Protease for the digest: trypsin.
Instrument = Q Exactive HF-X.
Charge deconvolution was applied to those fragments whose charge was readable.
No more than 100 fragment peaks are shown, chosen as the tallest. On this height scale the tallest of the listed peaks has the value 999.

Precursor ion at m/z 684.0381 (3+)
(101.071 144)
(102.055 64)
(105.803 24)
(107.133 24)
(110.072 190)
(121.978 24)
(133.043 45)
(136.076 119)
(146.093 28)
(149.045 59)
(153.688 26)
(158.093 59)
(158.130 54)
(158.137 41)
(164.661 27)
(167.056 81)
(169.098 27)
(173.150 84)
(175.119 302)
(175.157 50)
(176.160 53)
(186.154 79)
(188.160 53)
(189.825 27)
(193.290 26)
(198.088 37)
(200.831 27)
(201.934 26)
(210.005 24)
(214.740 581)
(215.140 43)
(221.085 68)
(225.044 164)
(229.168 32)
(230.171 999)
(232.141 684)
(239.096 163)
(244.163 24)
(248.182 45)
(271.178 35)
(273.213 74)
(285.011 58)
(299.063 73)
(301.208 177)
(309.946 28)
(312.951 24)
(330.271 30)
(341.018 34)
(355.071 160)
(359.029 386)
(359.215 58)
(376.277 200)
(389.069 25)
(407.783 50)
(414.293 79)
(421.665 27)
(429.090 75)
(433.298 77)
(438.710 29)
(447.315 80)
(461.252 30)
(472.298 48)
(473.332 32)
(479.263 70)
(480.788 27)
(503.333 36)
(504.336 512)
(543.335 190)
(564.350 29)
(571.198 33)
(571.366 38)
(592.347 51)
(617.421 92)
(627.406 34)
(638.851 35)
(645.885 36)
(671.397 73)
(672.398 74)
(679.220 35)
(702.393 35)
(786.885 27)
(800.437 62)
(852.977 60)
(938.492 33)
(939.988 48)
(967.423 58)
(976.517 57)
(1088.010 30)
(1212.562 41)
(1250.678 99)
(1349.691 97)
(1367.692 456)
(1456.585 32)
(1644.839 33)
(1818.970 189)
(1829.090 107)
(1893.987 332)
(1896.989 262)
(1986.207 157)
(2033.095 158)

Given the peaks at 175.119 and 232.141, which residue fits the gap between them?
The step is 57.022; glycine (G) has residue mass 57.021 and matches it.

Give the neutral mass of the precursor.
Computed: 2049.092 Da. Method: (m/z − 1.00728) × 3.

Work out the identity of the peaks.
| m/z | ion |
|---|---|
| 175.119 | y1+ +R |
| 232.141 | y2+ +G |
| 1250.678 | y9+ |
| 301.208 | b1+ +(tmt)-A |
| 414.293 | b2+ +I |
| 543.335 | b3+ +E |
| 671.397 | b4+ +Q |
| 800.437 | b5+ +E |
| 1818.970 | b12+ |
| 938.492 | b13++ +G |
| 158.093 | y1-NH3+ |
| 273.213 | a1+ |
| 101.071 | Imm-Q |
| 102.055 | Imm-E |
| 230.171 | whole tag |

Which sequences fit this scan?
- (tmt)-AIEQESQMSLK(tmt)DGR | confident, 99%

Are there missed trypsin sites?
Uncut after K11; total 1.